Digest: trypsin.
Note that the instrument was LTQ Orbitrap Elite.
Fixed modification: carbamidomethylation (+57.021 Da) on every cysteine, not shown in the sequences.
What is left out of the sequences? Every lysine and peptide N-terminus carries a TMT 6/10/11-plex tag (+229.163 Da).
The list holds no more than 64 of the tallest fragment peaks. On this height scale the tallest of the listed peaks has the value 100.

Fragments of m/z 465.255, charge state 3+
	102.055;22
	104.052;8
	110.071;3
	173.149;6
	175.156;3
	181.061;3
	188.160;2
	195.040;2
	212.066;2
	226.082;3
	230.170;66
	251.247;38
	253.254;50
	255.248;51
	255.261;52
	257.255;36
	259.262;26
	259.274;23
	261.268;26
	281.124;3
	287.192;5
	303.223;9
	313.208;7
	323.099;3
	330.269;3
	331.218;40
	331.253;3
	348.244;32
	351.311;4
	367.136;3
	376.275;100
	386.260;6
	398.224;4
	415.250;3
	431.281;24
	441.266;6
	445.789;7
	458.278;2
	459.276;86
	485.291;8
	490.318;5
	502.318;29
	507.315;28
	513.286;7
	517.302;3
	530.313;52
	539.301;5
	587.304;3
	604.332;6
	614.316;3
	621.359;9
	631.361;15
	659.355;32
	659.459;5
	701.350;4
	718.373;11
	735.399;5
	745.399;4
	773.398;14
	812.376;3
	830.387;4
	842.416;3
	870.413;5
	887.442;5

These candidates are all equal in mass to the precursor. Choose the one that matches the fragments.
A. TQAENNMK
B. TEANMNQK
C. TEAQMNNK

A = TQAENNMK. How many b and y ions match? 10 for A, 2 for B and 5 for C.

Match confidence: 99%
Ion assignments: y1 (376.275), b2 (459.276), cleaved tag (230.170), b3 (530.313), b1 (331.218), b4 (659.355), a3 (502.318), y2 (507.315), a2 (431.281), imm E (102.055), a4 (631.361), b5 (773.398), y4-NH3 (718.373), a1 (303.223), y3 (621.359), imm M (104.052), b3-NH3 (513.286), y3-NH3 (604.332), b2-H2O (441.266), b6 (887.442), b6-NH3 (870.413), y4 (735.399), a5 (745.399)